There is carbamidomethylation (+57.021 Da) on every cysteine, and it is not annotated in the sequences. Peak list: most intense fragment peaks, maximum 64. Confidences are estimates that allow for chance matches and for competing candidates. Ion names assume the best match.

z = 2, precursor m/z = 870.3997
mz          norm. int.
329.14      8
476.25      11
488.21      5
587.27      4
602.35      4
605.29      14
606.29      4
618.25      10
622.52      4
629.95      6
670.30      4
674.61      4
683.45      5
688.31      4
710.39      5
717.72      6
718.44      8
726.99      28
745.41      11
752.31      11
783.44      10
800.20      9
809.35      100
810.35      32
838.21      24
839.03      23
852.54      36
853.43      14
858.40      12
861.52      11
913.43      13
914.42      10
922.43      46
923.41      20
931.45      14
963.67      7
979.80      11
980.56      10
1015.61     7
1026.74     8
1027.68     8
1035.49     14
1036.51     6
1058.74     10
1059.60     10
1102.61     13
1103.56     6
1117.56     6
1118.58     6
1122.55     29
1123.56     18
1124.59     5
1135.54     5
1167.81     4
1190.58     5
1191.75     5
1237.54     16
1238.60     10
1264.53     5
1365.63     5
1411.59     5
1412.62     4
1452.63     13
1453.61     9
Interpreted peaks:
* 329.14 = y3 +SGR(+10)
* 476.25 = y4 +F
* 605.29 = y5 +E
* 752.31 = y6 +M(ox)
* 809.35 = y7 +G
* 922.43 = y8 +L
* 1035.49 = y9 +L
* 1122.55 = y10 +S
* 1237.54 = y11 +D
* 1365.63 = y12 +Q
* 683.45 = y12²⁺
* 1452.63 = y13 +S
* 726.99 = y13²⁺
* 618.25 = b5
* 931.45 = b8 +SLL
* 1135.54 = b10 +GM(ox)
* 1264.53 = b11 +E
* 1411.59 = b12 +F
* 587.27 = y5-H2O
* 688.31 = b6-NH3
* 913.43 = b8-H2O
* 1117.56 = b10-H2O
* 1118.58 = b10-NH3
* 861.52 = p-H2O²⁺
* 606.29 = y5 iso1
* 810.35 = y7 iso1
* 923.41 = y8 iso1
* 1036.51 = y9 iso1
* 1123.56 = y10 iso1
* 1238.60 = y11 iso1
* 1412.62 = b12 iso1
* 1453.61 = y13 iso1
Hits:
* WTSQDSLLGM(ox)EFSGR(+10) [99%]
Molecular formula: C68[13C]6H112N16[15N]4O26S | Calculated mass: 1738.7860 Da | Precursor mass error: -0.7 ppm | Intensity explained: 62% | Bonds covered: 11 of 14 | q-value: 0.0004 | Protein's organism: Homo sapiens

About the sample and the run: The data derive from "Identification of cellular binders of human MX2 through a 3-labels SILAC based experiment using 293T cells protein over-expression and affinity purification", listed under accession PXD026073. Species: Homo sapiens. Experimental condition: strain: 293T; material: cell lysate; extract: streptavidin affinity purification. Digest: trypsin. Instrument = LTQ Orbitrap Velos. Fragment tolerance: 0.5 m/z.